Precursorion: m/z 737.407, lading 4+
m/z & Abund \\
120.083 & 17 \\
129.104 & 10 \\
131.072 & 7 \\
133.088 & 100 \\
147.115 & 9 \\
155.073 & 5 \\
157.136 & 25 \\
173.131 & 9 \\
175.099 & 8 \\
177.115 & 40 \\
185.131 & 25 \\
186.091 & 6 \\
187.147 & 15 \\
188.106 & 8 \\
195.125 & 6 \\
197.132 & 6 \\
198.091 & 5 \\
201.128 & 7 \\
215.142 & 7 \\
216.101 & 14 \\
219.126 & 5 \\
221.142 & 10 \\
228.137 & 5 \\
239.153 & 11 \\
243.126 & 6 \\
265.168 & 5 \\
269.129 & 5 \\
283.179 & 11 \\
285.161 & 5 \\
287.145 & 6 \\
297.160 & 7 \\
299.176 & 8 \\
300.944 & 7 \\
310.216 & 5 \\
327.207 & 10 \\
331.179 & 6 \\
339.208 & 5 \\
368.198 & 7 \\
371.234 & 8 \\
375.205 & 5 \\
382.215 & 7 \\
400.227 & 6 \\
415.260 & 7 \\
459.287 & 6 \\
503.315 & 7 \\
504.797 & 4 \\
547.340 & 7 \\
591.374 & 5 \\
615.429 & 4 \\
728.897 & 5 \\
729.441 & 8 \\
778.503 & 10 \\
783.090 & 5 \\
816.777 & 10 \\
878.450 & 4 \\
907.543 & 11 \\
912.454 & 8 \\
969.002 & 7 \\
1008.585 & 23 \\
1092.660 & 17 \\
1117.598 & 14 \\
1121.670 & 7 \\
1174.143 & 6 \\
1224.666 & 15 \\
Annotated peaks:
157.14	a2
185.13	b2
1008.59	y8
120.08	F immonium
1224.67	y21 2+
1117.60	y19 2+
907.54	y7
816.78	y21 3+
129.10	y1-H2O
147.12	y1
299.18	b3
1121.67	y9
382.22	b4-H2O
415.26	TVTL internal
1174.14	y20 2+
400.23	b4
783.09	y20 3+
615.43	y5
504.80	y8 2+
Proposed peptide: IANTVTLSNEEHGIAQFLTEYLNLKK
Chance of being right: 0.90
PTMs: none
Chemical formula: C132H212N34O42
Explained intensity: 32%
Bonds covered: 11 of 25
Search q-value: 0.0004
Source protein: 5-amino-6-ribitylamino-2,4(1H, 3H)-pyrimidinedione 5'-phosphate phosphatase (Promiscuous) (ribZC, A0A1D2KYN2)
Taxon: Brochothrix thermosphacta
Stretches of unproven order: I1-A2, S8-F17, E20-Y21, L22-K25

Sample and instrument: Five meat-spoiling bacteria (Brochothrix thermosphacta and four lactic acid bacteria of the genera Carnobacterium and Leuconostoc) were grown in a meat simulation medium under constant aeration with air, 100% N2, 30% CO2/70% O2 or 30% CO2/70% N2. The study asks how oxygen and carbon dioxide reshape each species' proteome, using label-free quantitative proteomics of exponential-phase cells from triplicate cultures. Conditions of this sample: material: bacterial cells; medium: meat simulation medium; time: exponential growth phase. The digestion used trypsin. Mass spectrometer: Q Exactive HF-X. Fragmentation method: HCD.